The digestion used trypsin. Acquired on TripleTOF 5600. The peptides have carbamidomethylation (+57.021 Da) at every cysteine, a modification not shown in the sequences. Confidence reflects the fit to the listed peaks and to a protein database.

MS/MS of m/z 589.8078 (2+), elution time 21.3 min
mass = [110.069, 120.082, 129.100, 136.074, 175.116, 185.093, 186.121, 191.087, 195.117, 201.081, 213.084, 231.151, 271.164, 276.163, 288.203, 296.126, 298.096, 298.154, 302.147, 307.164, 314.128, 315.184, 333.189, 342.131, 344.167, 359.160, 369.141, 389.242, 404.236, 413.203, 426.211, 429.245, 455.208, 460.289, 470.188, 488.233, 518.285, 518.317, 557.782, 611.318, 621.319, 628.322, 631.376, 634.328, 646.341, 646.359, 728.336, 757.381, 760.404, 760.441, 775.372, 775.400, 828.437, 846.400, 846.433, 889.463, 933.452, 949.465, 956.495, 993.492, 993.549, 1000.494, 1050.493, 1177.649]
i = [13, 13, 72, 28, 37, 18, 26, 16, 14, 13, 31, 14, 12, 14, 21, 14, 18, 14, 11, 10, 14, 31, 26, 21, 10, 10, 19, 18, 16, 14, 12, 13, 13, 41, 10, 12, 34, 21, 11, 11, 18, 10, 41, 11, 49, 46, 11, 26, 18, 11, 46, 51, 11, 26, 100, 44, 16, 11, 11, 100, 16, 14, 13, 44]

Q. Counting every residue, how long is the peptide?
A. Residue count: 11.

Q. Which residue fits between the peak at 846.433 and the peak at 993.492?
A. Gap of 147.059 observed, consistent with residue mass 147.068 for phenylalanine (F).

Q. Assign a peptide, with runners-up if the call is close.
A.
1. GKFAEGEATLR [very high, 99%]

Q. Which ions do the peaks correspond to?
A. 846.43 -> y8, 993.49 -> y9, 775.40 -> y7, 646.36 -> y6, 460.29 -> y4, 175.12 -> y1, 315.18 -> b3-H2O, 333.19 -> b3, 757.38 -> y7-H2O, 186.12 -> b2, 288.20 -> y2, 404.24 -> b4, 120.08 -> imm F, 828.44 -> y8-H2O